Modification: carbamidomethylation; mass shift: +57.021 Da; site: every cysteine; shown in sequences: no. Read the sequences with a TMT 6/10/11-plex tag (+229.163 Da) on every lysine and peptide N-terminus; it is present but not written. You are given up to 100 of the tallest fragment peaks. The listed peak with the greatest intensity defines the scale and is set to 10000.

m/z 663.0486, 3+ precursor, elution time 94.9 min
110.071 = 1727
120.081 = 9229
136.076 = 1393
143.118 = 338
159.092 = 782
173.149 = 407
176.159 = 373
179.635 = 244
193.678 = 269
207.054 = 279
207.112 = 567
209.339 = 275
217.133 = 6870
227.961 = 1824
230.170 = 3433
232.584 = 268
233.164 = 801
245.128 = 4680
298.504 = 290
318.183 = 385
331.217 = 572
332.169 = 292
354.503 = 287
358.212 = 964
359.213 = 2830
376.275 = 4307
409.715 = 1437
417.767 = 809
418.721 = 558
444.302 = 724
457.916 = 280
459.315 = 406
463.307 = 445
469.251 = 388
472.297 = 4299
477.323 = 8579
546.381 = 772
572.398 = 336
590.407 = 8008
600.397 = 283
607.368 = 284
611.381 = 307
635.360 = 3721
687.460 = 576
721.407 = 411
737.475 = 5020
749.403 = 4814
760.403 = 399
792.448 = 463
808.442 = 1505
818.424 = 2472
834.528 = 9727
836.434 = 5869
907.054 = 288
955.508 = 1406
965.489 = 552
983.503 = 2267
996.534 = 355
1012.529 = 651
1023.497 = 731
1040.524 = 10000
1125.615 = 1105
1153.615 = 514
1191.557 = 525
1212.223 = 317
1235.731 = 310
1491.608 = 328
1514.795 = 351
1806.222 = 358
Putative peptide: ELYNSFGIPFLTK
Assignment confidence: 0.99
Elemental formula: C90[13C]8H149N17[15N]2O24
Precursor mass error: +0.4 ppm
Bonds covered: 12 of 12
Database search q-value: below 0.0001
Protein: Ubiquitin carboxyl-terminal hydrolase 7 (Usp7, Q9VYQ8)
Position in protein: 1029-1041
Protein's organism: Drosophila melanogaster
Precursor neutral mass: 1986.124 Da
Peak labels: b7 = 1040.524; y5 = 834.528; Imm-F = 120.081; y2 = 477.323; y3 = 590.407; PF-CO internal = 217.133; b5 = 836.434; y4 = 737.475; b4 = 749.403; PF internal = 245.128; y1 = 376.275; b2 = 472.297; b3 = 635.360; intact tag = 230.170; b1 = 359.213; b5-H2O = 818.424; b6 = 983.503; a5 = 808.442; a6 = 955.508; Imm-Y = 136.076; a8 = 1125.615; IPF internal = 358.212; y5++ = 417.767; b7-NH3 = 1023.497; a2 = 444.302; a7 = 1012.529; a1 = 331.217; b6-H2O = 965.489; b8 = 1153.615; a4 = 721.407; y2-H2O = 459.315; FGI internal = 318.183; y3-H2O = 572.398; a3 = 607.368

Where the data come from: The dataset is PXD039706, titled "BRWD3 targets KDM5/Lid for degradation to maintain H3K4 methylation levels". Material from Drosophila melanogaster was analysed. The protein sample was treated with trypsin for digestion. The peptide ions were fragmented by HCD; the mass spectrometer was Orbitrap Fusion.